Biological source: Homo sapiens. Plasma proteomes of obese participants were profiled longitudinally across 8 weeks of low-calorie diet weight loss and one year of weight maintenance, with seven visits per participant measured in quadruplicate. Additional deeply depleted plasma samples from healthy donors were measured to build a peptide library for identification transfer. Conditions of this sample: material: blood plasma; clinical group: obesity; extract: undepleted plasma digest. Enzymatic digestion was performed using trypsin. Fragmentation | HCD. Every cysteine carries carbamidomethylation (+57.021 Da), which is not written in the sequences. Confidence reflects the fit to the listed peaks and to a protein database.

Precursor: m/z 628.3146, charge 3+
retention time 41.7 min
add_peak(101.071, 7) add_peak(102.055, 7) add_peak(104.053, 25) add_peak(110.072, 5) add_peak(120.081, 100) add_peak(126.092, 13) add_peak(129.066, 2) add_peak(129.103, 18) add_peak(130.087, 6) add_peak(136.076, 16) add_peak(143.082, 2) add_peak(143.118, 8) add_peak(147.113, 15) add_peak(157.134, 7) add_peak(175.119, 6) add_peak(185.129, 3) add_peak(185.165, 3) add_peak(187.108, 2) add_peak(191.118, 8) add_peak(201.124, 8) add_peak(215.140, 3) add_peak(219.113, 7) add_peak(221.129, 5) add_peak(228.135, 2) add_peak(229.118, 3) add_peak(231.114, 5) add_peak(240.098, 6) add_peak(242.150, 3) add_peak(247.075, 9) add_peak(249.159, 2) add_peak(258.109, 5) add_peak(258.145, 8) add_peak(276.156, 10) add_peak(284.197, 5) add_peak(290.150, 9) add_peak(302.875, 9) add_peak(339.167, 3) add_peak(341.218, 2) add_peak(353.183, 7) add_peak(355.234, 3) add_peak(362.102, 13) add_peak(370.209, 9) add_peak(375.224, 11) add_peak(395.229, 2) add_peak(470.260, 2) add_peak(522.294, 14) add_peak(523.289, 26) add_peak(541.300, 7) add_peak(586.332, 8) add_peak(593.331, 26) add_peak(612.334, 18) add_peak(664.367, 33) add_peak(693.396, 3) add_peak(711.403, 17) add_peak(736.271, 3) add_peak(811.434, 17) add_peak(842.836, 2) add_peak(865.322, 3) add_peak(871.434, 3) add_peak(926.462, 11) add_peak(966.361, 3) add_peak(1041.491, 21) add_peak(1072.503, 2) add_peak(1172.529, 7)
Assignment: EQLK(+42.01)AVMDDFAAFVEK
Match probability: 0.95
Chemical formula: C85H131N19O27S
Mass error: +2.0 ppm
Bonds covered: 13 of 15
From protein: Albumin (ALB, P02768)
Precursor neutral mass: 1881.922 Da
Labelled peaks: 101.071: Q immonium, 102.055: a1, 104.053: M immonium, 120.081: F immonium, 126.092: K(ac)-17 immonium, 129.103: y1-18, 130.087: y1-17, 143.082: internal AA, 143.118: K(ac) immonium, 147.113: y1, 191.118: internal FA-28, 201.124: internal VE-28, 219.113: internal FA, 229.118: internal VE, 240.098: b2-18, 242.150: internal QL, 247.075: internal MD, 258.109: b2, 258.145: y2-18, 276.156: y2, 284.197: internal LK(+42.01), 290.150: internal FAA, 341.218: internal K(+42.01)AV, 353.183: b3-18, 355.234: internal LK(+42.01)A, 362.102: internal MDD, 375.224: y3, 522.294: y4, 523.289: b4-18, 541.300: b4, 593.331: y5, 612.334: b5, 664.367: y6, 693.396: b6-18, 711.403: b6, 811.434: y7, 926.462: y8, 1041.491: y9, 1072.503: b9, 1172.529: y10